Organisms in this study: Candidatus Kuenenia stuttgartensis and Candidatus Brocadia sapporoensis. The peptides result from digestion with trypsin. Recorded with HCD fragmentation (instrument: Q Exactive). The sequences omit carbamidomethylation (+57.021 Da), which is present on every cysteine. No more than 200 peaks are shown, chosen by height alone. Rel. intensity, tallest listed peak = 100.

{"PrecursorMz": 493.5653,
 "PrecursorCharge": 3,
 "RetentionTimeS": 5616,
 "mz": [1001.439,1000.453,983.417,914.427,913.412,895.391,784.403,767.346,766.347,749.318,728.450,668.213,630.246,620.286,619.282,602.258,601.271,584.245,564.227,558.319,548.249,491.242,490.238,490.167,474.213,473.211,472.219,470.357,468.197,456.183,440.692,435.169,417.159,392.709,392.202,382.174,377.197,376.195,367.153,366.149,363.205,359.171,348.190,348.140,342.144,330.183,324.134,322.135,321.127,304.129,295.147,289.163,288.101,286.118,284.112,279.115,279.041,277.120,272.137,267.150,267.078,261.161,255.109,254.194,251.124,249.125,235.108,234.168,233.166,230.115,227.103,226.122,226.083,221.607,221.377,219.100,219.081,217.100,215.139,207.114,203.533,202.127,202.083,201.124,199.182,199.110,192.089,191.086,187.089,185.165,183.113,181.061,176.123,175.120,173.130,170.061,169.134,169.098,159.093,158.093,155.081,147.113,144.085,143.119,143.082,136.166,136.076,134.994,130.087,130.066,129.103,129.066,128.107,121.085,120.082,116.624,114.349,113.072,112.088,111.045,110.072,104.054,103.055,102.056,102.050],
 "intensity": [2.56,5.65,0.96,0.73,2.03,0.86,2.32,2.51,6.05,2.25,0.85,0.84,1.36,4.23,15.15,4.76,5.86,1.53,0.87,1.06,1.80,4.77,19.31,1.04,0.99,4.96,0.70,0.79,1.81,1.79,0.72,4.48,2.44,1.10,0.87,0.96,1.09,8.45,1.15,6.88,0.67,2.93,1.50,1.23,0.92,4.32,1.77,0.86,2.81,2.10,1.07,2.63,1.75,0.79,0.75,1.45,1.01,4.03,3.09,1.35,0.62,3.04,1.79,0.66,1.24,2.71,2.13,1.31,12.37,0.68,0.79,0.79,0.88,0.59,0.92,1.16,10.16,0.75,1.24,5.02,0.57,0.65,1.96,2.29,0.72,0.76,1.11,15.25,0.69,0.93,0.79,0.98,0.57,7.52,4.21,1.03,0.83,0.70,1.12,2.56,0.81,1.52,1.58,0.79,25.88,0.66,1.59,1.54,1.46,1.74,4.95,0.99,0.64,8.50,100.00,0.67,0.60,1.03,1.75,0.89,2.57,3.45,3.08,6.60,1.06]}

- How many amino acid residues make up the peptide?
  It has 12 residues.

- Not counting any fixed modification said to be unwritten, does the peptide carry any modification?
  No.

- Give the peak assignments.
  102.056 (E immonium); 104.054 (M immonium); 112.088 (R-NH3 immonium); 120.082 (F immonium); 121.085 (F immonium iso1); 158.093 (y1-NH3); 173.130 (internal-IS-CO); 175.120 (y1); 176.123 (y1 iso1); 183.113 (internal-IS-H2O); 191.086 (a2); 192.089 (a2 iso1); 201.124 (internal-IS); 202.083 (internal-NS); 202.127 (internal-IS iso1); 207.114 (internal-SF-CO); 217.100 (internal-SF-H2O); 219.081 (b2); 233.166 (internal-FI-CO); 234.168 (internal-FI-CO iso1); 235.108 (internal-SF); 249.125 (internal-FE-CO); 251.124 (internal-MF-CO); 261.161 (internal-FI); 267.150 (internal-FF-CO); 272.137 (y2-NH3); 277.120 (internal-FE); 279.115 (internal-MF); 289.163 (y2); 295.147 (internal-FF); 348.140 (b3-H2O); 359.171 (y3-NH3); 366.149 (b3); 367.153 (b3 iso1); 376.195 (y3); 377.197 (y3 iso1); 382.174 (internal-SFF); 392.202 (internal-MFI); 473.211 (y4-NH3); 474.213 (y4-NH3 iso1); 490.238 (y4); 491.242 (y4 iso1); 601.271 (y5-H2O); 602.258 (y5-NH3); 619.282 (y5); 620.286 (y5 iso1); 749.318 (y6-NH3); 766.347 (y6); 767.346 (y6 iso1); 913.412 (y7); 983.417 (y8-NH3); 1000.453 (y8)

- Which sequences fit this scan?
  - SMFISFFENSNR 99%